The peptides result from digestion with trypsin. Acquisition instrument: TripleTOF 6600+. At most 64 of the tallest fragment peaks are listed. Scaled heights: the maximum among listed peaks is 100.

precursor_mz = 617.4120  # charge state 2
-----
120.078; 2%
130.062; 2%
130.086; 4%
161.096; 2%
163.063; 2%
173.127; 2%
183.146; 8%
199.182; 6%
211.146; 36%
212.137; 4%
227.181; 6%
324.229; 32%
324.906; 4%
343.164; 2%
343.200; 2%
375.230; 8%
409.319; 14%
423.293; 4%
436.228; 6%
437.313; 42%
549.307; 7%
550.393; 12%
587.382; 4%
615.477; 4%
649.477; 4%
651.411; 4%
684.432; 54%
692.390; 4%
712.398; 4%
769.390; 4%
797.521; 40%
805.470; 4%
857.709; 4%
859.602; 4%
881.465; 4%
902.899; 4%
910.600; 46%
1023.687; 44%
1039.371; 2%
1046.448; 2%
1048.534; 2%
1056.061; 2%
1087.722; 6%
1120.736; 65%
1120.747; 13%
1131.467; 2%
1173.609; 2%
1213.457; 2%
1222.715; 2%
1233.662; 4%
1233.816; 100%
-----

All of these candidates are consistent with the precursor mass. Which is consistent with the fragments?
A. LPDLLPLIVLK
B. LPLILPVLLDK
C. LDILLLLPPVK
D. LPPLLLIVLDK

It's B: LPLILPVLLDK. For the b and y ions, the match counts are 4 for A, 13 for B, 2 for C and 7 for D.

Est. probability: 0.99
Marked peaks: precursor+ (1233.816), y10+ (1120.736), y6+ (684.432), y8+ (910.600), y9+ (1023.687), b4+ (437.313), y7+ (797.521), b2+ (211.146), b3+ (324.229), a4+ (409.319), b5+ (550.393), a2+ (183.146), y3+ (375.230), b10+ (1087.722), b8+ (859.602), y1-NH3+ (130.086), y5+ (587.382)